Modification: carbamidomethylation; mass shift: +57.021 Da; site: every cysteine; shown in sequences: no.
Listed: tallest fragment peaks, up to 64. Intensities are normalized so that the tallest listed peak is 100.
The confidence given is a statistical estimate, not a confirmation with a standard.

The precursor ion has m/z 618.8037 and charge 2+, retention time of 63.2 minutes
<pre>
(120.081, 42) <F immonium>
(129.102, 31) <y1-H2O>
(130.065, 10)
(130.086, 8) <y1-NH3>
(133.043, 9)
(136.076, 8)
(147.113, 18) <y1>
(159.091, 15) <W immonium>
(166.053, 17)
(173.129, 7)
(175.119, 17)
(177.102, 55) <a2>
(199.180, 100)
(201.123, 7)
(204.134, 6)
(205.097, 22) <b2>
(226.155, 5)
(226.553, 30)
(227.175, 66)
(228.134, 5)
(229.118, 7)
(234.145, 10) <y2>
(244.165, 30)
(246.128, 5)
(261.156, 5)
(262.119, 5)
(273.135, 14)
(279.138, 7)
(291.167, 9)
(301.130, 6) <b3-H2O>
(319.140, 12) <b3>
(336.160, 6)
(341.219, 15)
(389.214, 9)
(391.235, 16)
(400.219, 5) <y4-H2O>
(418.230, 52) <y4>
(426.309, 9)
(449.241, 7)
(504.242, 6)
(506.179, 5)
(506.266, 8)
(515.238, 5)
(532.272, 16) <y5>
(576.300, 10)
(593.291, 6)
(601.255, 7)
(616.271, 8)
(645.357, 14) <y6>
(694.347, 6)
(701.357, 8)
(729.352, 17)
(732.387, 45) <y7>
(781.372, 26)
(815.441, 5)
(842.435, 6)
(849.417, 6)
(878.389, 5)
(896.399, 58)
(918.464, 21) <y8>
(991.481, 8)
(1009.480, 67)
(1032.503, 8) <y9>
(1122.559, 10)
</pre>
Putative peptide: GFNWSINPSSK (0.99)
Mods: none | Molecular formula: C56H81N15O17 | Precursor mass error: -0.5 ppm | Cleavages seen: 8 of 10 | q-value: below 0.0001 | Protein match: ABC-type dipeptide transport system, periplasmic component (Ferpe_0761, H9UBI5) | Residues: 341-351 | Organism: Fervidobacterium pennivorans | Neutral mass: 1235.593 Da

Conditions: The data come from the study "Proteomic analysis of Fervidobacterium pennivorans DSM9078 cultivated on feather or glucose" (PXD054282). The specimen is from Fervidobacterium pennivorans DSM 9078. Proteolysis was carried out with trypsin. Which instrument? Orbitrap Exploris 480.